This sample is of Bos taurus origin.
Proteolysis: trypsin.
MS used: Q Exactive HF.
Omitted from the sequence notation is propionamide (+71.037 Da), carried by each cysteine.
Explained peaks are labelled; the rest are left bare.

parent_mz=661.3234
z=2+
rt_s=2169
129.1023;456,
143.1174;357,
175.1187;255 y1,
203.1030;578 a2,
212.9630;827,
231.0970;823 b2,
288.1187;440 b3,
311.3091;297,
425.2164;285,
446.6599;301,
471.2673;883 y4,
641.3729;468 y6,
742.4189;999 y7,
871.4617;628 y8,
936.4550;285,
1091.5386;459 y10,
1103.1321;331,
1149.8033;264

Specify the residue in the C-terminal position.
Arginine, i.e. R.

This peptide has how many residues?
12 amino acid residues.

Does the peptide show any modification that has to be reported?
Modifications to report: none.

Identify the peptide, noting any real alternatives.
TEGYETGLPAQR
Probability: 99%
Alternatives: none found

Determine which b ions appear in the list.
b2 and b3.

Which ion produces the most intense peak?
Ion y7 is the peak at m/z 742.4189: the last 7 residues (TGLPAQR), charge 1+.

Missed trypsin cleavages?
No missed sites.

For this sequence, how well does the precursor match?
The calculated m/z is 661.3228, so the error is +0.9 ppm.